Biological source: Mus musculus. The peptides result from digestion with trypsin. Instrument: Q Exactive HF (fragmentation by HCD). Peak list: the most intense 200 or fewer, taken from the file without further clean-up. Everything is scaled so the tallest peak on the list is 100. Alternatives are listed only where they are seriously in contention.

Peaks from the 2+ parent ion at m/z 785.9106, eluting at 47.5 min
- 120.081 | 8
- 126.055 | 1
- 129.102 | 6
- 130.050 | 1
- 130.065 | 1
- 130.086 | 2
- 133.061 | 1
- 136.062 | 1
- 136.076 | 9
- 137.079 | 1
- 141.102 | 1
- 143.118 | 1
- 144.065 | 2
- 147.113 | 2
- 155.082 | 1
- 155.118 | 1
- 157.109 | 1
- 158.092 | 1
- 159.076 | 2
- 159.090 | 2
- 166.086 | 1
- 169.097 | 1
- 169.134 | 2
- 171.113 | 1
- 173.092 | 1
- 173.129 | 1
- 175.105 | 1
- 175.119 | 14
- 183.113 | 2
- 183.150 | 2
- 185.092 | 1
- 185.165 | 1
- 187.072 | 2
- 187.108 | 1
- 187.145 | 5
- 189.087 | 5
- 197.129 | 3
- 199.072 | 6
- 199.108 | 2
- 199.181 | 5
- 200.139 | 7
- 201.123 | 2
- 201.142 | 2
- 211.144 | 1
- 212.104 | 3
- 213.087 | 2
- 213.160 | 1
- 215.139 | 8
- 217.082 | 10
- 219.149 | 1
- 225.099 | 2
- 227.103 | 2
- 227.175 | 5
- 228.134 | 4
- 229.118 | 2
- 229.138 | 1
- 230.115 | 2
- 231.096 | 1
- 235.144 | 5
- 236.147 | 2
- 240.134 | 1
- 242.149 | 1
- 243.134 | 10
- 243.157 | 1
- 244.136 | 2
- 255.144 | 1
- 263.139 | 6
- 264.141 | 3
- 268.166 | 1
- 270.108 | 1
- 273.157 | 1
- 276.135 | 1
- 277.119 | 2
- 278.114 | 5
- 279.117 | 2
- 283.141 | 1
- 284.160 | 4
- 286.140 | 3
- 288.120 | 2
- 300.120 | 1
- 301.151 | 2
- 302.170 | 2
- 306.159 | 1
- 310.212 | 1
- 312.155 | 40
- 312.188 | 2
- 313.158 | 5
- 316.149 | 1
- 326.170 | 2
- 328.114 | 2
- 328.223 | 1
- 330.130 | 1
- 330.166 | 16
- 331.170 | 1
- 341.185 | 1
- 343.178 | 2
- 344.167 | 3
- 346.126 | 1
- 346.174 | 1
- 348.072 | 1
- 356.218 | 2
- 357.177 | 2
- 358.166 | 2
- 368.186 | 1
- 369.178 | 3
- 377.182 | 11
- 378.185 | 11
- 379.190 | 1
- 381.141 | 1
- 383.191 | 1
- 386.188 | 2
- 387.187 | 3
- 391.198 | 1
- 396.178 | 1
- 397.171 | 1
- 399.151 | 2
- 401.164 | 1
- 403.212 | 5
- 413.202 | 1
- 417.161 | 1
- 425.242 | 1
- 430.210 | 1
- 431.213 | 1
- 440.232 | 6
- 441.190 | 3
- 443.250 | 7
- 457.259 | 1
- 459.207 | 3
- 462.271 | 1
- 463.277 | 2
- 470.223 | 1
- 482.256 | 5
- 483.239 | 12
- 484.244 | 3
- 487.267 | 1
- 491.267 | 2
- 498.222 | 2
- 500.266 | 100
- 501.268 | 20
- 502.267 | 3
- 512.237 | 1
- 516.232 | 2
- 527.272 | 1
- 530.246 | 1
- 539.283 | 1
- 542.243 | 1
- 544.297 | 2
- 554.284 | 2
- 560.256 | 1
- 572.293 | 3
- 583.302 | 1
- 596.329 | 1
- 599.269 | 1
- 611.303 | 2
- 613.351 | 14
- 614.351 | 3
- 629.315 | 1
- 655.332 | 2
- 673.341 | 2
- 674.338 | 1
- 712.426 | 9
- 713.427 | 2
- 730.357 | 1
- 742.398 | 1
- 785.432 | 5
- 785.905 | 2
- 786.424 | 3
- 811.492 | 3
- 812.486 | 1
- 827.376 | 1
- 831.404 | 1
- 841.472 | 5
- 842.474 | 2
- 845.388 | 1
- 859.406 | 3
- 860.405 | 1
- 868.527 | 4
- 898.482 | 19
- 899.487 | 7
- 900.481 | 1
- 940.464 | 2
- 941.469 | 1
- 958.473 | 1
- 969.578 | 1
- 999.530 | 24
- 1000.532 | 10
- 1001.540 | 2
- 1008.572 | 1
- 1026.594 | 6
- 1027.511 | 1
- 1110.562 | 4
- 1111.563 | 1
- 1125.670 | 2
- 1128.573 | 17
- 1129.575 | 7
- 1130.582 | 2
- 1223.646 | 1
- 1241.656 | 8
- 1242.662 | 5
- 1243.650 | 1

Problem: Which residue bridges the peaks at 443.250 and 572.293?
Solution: The interval measures 129.043 and matches glutamate (E), residue mass 129.043.

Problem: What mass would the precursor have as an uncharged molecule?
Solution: Using (m/z − 1.00728) × 2, the mass is 1569.807 Da.

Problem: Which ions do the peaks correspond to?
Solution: y1+ (175.119), y2+ (306.159), y3+ (403.212), y4+ (500.266), y5+ (613.351), y8+ (898.482), y9+ (999.530), y10+ (1128.573), y11+ (1241.656), b2+ (217.082), b3+ (330.166), b4+ (443.250), b5+ (572.293), b6+ (673.341), b7+ (730.357), b8+ (859.406), b9+ (958.473), y1-H2O+ (157.109), y1-NH3+ (158.092), y3-NH3+ (386.188), y4-H2O+ (482.256), y4-NH3+ (483.239), y5-NH3+ (596.329), y9-H2O++ (491.267), y10-H2O+ (1110.562), y11-H2O+ (1223.646), b2-H2O+ (199.072), b3-H2O+ (312.155), b4-H2O+ (425.242), b5-H2O+ (554.284), b6-H2O+ (655.332), b9-H2O+ (940.464), a2+ (189.087), a3+ (302.170), a5+ (544.297), int. TG (159.076), int. IP-CO (183.150), int. VI-CO (185.165), int. GE (187.072), int. TI-CO (187.145), int. TI-H2O (197.129), int. IL-CO (199.181), int. EV-CO (201.123), int. IP (211.144), int. ET-H2O (213.087), int. VI (213.160), int. TI (215.139), int. IL (227.175), int. EV (229.118), int. ET (231.096), int. LE (243.134), int. ETG-H2O (270.108), int. GEV (286.140), int. ETG (288.120), int. VIP (310.212), int. TIL (328.223), int. ILE (356.218), int. TGEV (387.187), int. ETGE (417.161), int. LE 13C (244.136), b3-H2O+ 13C (313.158), b3+ 13C (331.170), y4-NH3+ 13C (484.244), y4+ 13C (501.268), y4+ 13C2 (502.267), y5+ 13C (614.351), b6+ 13C (674.338), b8+ 13C (860.405), y8+ 13C (899.487), b9-H2O+ 13C (941.469), y9+ 13C (1000.532), y9+ 13C2 (1001.540), y10-H2O+ 13C (1111.563), y10+ 13C (1129.575), y10+ 13C2 (1130.582), y11+ 13C (1242.662)

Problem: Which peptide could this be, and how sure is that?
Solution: DTILETGEVIPPMR (prob. 99%)

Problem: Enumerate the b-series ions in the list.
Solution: b2, b3, b4, b5, b6, b7, b8 and b9.

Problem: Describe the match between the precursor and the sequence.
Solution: Using the theoretical m/z of 785.9109, one obtains an error of -0.4 ppm.

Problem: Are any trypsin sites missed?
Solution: Zero.